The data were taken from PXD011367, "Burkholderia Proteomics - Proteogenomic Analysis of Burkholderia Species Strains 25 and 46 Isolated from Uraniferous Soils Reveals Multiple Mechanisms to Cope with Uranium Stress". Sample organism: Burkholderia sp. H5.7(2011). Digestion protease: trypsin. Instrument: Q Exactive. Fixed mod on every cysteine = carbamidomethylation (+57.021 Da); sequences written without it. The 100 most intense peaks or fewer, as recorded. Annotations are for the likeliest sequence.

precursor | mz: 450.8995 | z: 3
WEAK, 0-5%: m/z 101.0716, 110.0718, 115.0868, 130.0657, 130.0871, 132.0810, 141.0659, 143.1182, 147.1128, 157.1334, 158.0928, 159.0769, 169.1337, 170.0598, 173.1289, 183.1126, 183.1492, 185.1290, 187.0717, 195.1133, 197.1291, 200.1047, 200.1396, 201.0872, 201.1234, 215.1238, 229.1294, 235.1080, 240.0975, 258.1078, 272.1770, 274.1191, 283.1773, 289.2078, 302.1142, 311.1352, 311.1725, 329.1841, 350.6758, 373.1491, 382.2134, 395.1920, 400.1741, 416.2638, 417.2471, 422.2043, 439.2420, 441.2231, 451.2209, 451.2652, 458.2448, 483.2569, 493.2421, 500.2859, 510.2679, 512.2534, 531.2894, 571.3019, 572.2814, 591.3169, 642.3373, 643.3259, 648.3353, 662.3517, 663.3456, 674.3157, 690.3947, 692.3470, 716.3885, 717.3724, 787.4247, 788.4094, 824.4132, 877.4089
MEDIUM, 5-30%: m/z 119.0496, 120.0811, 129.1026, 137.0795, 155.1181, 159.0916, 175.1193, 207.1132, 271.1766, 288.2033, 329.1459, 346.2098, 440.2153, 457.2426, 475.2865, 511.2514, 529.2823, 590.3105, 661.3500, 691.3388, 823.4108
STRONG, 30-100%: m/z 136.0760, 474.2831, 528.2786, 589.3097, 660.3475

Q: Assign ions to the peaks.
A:
175.1193 → y1
288.2033 → y2
474.2831 → y3
589.3097 → y4
660.3475 → y5
823.4108 → y6
200.1396 → b2
329.1841 → b3
457.2426 → b4
528.2786 → b5
691.3388 → b6
877.4089 → b8
158.0928 → y1-NH3
271.1766 → y2-NH3
229.1294 → y3-NH3++
571.3019 → y4-H2O
572.2814 → y4-NH3
642.3373 → y5-H2O
643.3259 → y5-NH3
183.1126 → b2-NH3
311.1725 → b3-H2O
440.2153 → b4-NH3
510.2679 → b5-H2O
511.2514 → b5-NH3
674.3157 → b6-NH3
500.2859 → a5
663.3456 → a6
159.0769 → internal-AD-CO
187.0717 → internal-AD
200.1047 → internal-QA
201.0872 → internal-AE
207.1132 → internal-AY-CO
235.1080 → internal-AY
240.0975 → internal-EQ-H2O
258.1078 → internal-EQ
274.1191 → internal-DW-CO
302.1142 → internal-DW
311.1352 → internal-AEQ-H2O
329.1459 → internal-AEQ
373.1491 → internal-ADW
101.0716 → imm(Q)
136.0760 → imm(Y)
159.0916 → imm(W)
137.0795 → imm(Y) 13C
272.1770 → y2-NH3 13C
289.2078 → y2 13C
441.2231 → b4-NH3 13C
458.2448 → b4 13C
475.2865 → y3 13C
512.2534 → b5-NH3 13C
529.2823 → b5 13C
590.3105 → y4 13C
591.3169 → y4 13C2
661.3500 → y5 13C
662.3517 → y5 13C2
692.3470 → b6 13C
824.4132 → y6 13C

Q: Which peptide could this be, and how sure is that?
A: KAEQAYADWLR
Confidence in the match: 99%
Other contenders: n/a